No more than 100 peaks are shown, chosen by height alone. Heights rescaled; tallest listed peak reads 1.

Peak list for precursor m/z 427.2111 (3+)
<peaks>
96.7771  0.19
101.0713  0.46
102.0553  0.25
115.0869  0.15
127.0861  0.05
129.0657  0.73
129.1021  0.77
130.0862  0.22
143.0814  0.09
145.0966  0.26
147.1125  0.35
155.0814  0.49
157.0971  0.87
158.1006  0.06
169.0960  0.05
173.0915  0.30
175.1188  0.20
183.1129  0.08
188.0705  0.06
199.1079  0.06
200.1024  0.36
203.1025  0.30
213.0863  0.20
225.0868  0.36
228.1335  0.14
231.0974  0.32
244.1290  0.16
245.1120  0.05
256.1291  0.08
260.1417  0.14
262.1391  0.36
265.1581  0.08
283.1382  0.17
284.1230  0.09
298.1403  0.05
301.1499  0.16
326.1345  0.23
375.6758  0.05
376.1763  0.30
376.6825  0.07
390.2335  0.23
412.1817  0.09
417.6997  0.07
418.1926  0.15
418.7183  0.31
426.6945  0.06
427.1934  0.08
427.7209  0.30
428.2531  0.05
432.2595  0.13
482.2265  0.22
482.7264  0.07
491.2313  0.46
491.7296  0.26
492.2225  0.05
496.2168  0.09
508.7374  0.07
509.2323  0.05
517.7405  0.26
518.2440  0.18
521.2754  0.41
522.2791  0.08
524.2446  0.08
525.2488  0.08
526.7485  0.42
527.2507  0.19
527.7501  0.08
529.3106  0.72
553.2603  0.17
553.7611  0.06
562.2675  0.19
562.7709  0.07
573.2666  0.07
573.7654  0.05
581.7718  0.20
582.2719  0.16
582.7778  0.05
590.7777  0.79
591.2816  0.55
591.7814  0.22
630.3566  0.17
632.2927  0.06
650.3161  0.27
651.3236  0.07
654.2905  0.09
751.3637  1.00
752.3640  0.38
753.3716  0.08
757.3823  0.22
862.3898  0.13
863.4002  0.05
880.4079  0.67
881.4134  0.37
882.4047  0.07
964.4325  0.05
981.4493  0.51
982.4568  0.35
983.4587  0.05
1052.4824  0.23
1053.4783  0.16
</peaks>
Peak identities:
int GA-28 101.07
imm. E 102.06
int AA-28 115.09
int GA 129.07
a2 129.10
y1-17 130.09
int AA 143.08
int AT-28 145.10
y1 147.11
int AT-18 155.08
b2 157.10
b2 13C 158.10
int AT 173.09
int GAA 200.10
int TE-28 203.10
int TE-18 213.09
b3 228.13
int TE 231.10
y2-18 244.13
y2-17 245.11
int MK 260.14
y2 262.14
int GAAT 301.15
y3 390.23
y8-18^2 482.23
y8-18^2 13C 482.73
y8^2 491.23
y8^2 13C 491.73
y9-18^2 517.74
y9-18^2 13C 518.24
y4 521.28
y4 13C 522.28
y9^2 526.75
y9^2 13C 527.25
y9^2 13C2 527.75
y10-18^2 553.26
y10-18^2 13C 553.76
y10^2 562.27
y10^2 13C 562.77
y11-18^2 581.77
y11-18^2 13C 582.27
y11-18^2 13C2 582.78
y11^2 590.78
y11^2 13C 591.28
y11^2 13C2 591.78
y5 650.32
y5 13C 651.32
y6 751.36
y6 13C 752.36
y6 13C2 753.37
y7-18 862.39
y7-18 13C 863.40
y7 880.41
y7 13C 881.41
y8-17 964.43
y8 981.45
y8 13C 982.46
y8 13C2 983.46
y9 1052.48
y9 13C 1053.48
Likeliest peptide: VGAATETEMKDK
Estimated confidence: confident
Modified residues: none; Molecular formula: C52H90N14O21S; Calculated mass: 1278.6126 Da; Precursor error: -0.9 ppm; Backbone bonds with an ion: 11 of 11; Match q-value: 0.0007

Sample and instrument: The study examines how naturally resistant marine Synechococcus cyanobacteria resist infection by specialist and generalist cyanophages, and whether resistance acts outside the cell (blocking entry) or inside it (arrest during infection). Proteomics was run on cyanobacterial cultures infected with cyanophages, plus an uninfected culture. Experimental condition: organism: Synechococcus; treatment: cyanophage infection. For digestion, trypsin was used. Tandem mass spectra were obtained on Q Exactive by means of HCD fragmentation.